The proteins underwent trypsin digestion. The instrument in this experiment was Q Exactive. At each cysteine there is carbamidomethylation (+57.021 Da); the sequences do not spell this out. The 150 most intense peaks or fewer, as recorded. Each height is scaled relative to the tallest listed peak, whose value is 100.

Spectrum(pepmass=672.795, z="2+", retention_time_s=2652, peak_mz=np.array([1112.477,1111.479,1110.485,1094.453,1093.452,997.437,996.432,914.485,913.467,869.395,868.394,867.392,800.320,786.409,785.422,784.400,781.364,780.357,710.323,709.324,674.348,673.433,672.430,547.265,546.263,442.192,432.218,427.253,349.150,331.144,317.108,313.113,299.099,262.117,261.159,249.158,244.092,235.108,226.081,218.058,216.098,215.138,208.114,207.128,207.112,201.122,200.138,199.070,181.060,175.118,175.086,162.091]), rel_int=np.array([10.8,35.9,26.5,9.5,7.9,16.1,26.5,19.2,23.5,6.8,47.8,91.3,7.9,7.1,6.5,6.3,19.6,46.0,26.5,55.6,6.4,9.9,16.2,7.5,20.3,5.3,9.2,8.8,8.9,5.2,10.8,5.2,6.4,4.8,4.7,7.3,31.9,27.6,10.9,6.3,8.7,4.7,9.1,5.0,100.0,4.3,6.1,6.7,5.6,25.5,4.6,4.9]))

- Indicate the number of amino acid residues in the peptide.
  Its length is 12 residues.

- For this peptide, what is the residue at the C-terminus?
  That is arginine (R).

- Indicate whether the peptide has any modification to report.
  No, none.

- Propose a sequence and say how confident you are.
  * SFNESAYNGAER	99%

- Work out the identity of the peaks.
  175.12: y1
207.11: a2
208.11: a2 iso1
216.10: NE-CO internal
226.08: NE-H2O internal
235.11: b2
244.09: NE internal
262.12: FN internal
331.14: b3-H2O
349.15: b3
432.22: y4
546.26: y5
547.27: y5 iso1
709.32: y6
710.32: y6 iso1
780.36: y7
781.36: y7 iso1
867.39: y8
868.39: y8 iso1
869.40: y8 iso2
996.43: y9
997.44: y9 iso1
1093.45: y10-NH3
1094.45: y10-NH3 iso1
1110.49: y10
1111.48: y10 iso1
1112.48: y10 iso2

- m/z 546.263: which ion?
  m/z 546.263 is labelled y5, which refers to the last 5 residues (NGAER), charge 1+.

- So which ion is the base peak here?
  m/z: 207.112 | Ion: a2 | Description: the first 2 residues (SF), charge 1+, minus CO